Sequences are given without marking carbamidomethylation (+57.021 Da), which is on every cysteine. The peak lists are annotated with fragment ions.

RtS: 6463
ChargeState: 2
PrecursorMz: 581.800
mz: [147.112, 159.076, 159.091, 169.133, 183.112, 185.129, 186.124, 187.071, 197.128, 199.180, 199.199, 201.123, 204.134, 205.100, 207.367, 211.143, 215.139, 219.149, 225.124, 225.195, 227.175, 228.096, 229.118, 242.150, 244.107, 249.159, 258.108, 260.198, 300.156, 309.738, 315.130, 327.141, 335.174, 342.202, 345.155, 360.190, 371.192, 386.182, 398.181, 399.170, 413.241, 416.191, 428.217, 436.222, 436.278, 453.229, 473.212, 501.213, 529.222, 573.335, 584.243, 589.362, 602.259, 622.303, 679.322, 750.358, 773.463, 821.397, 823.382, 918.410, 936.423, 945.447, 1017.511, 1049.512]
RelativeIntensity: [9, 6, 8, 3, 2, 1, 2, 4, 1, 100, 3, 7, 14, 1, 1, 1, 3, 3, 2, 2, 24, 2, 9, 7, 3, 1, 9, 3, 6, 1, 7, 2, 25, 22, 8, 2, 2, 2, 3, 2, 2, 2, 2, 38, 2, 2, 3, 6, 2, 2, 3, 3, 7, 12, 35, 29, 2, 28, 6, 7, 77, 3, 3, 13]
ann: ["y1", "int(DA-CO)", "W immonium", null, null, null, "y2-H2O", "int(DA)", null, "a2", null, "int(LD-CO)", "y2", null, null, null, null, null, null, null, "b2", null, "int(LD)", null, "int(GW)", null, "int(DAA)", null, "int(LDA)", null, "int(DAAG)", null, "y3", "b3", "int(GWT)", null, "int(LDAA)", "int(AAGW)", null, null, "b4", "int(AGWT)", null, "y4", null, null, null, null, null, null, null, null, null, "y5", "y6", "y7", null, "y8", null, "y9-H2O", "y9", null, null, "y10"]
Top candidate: LLDAAGWTMGK
Assignment confidence: confident
Formula: C52H83N13O15S
Calculated monoisotopic mass: 1161.5852 Da
Matched intensity: 85%
Cleavages seen: 10 of 10
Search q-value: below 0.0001
Protein's organism: Bdellovibrio bacteriovorus
Residues whose order the peaks leave open: none

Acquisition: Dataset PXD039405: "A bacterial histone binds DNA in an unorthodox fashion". Conditions of this sample: organism: Bdellovibrio bacteriovorus; material: cells; extract: whole cell extract; method: Q Exactive, HCD, 120 min gradient. The protein sample was treated with trypsin for digestion. The technique used to fragment the peptides was HCD.